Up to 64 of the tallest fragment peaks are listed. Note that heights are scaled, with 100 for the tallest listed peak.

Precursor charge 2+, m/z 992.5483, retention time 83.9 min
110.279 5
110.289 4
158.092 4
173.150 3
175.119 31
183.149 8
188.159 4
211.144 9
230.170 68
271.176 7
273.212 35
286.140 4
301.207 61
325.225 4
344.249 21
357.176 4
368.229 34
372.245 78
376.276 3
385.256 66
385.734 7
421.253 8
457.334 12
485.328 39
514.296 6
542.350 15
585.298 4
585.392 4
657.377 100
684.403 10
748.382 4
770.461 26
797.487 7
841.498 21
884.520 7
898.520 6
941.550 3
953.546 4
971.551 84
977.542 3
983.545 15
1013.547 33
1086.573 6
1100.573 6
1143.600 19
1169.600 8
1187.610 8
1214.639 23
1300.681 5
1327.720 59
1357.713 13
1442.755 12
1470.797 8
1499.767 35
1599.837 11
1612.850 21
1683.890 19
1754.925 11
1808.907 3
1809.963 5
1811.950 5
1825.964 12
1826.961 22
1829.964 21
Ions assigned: 175.119 [y1], 385.256 [y3], 514.296 [y4], 684.403 [y6], 797.487 [y7], 884.520 [y8], 971.551 [y9], 1086.573 [y10], 1143.600 [y11], 1214.639 [y12], 1327.720 [y13], 1442.755 [y14], 1499.767 [y15], 1612.850 [y16], 1683.890 [y17], 301.207 [b1], 372.245 [b2], 485.328 [b3], 542.350 [b4], 657.377 [b5], 770.461 [b6], 841.498 [b7], 898.520 [b8], 1013.547 [b9], 1100.573 [b10], 1187.610 [b11], 1357.713 [b13], 1470.797 [b14], 1599.837 [b15], 1809.963 [b17], 158.092 [y1-NH3], 271.176 [y2-NH3], 368.229 [y3-NH3], 953.546 [y9-H2O], 1169.600 [b11-H2O], 273.212 [a1], 344.249 [a2], 457.334 [a3], 983.545 [p-H2O^2], 183.149 [internal PL-CO], 211.144 [internal PL], 286.140 [internal LGD], 357.176 [internal ALGD], 230.170 [whole tag]
Candidates:
- (tmt)-AALGDLAGDSSLGLEPLR [99%]
PTMs: a TMT 6/10/11-plex tag on the N-terminus
Formula: C83[13C]4H147N22[15N]O29
Theoretical neutral mass: 1983.0840 Da
Precursor error: -1.0 ppm
Matched intensity: 89%
Cleavages seen: 16 of 17
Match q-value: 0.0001
From protein: E3 ubiquitin-protein ligase RNF130 (Rnf130, Q8VEM1)
Position in protein: 341-358
Neutral mass: 1983.082 Da
Order taken from the database: P16-L17

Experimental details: The study covers Homo sapiens and Mus musculus. Recorded for this sample: method: TMT isobaric labelling, high pH reversed-phase fractionation, nanoLC-MS/MS DDA; fraction: fraction 11. Cleavage enzyme: trypsin. Acquired with HCD fragmentation.